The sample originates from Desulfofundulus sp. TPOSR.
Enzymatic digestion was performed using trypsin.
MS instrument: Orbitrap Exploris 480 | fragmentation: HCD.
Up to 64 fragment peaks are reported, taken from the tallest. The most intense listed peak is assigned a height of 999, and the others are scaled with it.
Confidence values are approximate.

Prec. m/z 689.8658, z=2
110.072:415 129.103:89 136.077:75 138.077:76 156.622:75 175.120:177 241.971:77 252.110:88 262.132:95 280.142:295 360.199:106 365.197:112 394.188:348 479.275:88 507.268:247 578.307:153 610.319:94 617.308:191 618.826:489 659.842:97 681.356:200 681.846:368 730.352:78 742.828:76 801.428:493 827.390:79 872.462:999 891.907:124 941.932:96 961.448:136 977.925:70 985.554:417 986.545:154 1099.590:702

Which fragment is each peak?
110.072 (H immonium) | 175.120 (y1+) | 252.110 (int(HN)) | 262.132 (b3-H2O+) | 280.142 (b3+) | 360.199 (y3+) | 365.197 (int(HNI)) | 394.188 (b4+) | 479.275 (a5+) | 507.268 (b5+) | 578.307 (b6+) | 610.319 (y11-NH3++) | 617.308 (y5+) | 618.826 (y11++) | 681.356 (prec-NH3++) | 801.428 (y7+) | 872.462 (y8+) | 985.554 (y9+) | 1099.590 (y10+)

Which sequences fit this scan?
AAHNIALAQEQGR
ID confidence: firm

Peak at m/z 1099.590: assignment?
The signal at m/z 1099.590 corresponds to y10+, namely the last 10 residues (NIALAQEQGR), charge 1+.

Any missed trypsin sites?
No site was missed.